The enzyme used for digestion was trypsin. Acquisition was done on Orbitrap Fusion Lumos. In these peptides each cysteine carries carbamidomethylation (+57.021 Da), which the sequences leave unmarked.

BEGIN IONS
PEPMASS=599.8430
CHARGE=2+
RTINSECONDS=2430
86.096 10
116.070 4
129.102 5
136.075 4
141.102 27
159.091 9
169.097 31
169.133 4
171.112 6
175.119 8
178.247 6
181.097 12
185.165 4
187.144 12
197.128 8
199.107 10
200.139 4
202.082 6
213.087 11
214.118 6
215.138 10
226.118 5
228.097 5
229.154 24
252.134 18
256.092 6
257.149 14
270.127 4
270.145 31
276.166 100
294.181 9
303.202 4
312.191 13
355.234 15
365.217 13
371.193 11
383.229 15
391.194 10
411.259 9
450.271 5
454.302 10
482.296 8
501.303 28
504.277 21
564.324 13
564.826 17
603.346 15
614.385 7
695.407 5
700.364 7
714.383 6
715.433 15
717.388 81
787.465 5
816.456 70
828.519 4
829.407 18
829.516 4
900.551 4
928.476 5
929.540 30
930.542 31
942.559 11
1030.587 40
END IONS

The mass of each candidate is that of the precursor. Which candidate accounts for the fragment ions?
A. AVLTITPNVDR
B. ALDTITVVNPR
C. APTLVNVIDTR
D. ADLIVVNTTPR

C, i.e. APTLVNVIDTR.

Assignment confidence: very strong, 99%
Fragment matches: imm L/I = 86.096, a2 = 141.102, b2 = 169.097, internal PT-CO = 171.112, y1 = 175.119, internal PT-H2O = 181.097, internal TL-CO = 187.144, internal TL-H2O = 197.128, internal PT = 199.107, internal VN = 214.118, internal TL = 215.138, b3-H2O = 252.134, b3 = 270.145, y2 = 276.166, internal PTL-H2O = 294.181, internal PTL = 312.191, a4 = 355.234, b4-H2O = 365.217, b4 = 383.229, y3 = 391.194, internal PTLV = 411.259, a5 = 454.302, b5 = 482.296, y4 = 504.277, y10++ = 564.324, y10++ isotope = 564.826, y5 = 603.346, b7 = 695.407, y6-NH3 = 700.364, y6 = 717.388, y7 = 816.456, y8 = 929.540, y8 isotope = 930.542, y9 = 1030.587